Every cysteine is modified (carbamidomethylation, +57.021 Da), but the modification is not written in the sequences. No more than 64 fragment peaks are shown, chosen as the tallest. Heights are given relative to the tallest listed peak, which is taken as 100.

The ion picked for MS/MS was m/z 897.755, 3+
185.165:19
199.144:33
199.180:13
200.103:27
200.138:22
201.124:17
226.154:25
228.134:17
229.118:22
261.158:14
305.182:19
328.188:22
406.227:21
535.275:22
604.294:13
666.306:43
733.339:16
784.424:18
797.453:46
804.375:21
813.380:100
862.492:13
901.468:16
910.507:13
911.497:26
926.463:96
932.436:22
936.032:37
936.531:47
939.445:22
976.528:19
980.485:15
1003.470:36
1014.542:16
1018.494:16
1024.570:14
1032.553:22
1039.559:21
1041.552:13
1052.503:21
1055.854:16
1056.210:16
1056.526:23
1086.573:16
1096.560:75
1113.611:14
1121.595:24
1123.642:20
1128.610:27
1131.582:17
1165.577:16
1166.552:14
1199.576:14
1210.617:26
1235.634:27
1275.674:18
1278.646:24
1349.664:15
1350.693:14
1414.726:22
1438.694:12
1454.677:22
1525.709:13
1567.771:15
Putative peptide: VVEFEEAQAYADENGLLFMETSAK
Match confidence: confident, 99%
Molecular formula: C119H179N27O42S; Bond coverage: 18 of 23; Residues whose order the peaks leave open: F4-E5, D12-E13, S22-K24
Labelled peaks: 199.144 b(2); 200.103 int AQ; 200.138 y(2)-H2O; 201.124 y(2)-NH3; 229.118 int VE; 261.158 int LF; 305.182 y(3); 328.188 b(3); 406.227 y(4); 535.275 y(5); 604.294 b(5); 666.306 y(6); 733.339 b(6); 804.375 b(7); 813.380 y(7); 926.463 y(8); 932.436 b(8); 1003.470 b(9); 1039.559 y(9); 1096.560 y(10); 1166.552 b(10); 1210.617 y(11); 1454.677 y(13); 1525.709 y(14)

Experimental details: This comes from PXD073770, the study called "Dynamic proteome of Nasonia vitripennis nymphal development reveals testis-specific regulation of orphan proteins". The analysed material came from Nasonia vitripennis. Peptides were produced with trypsin as the protease. Run on Q Exactive HF.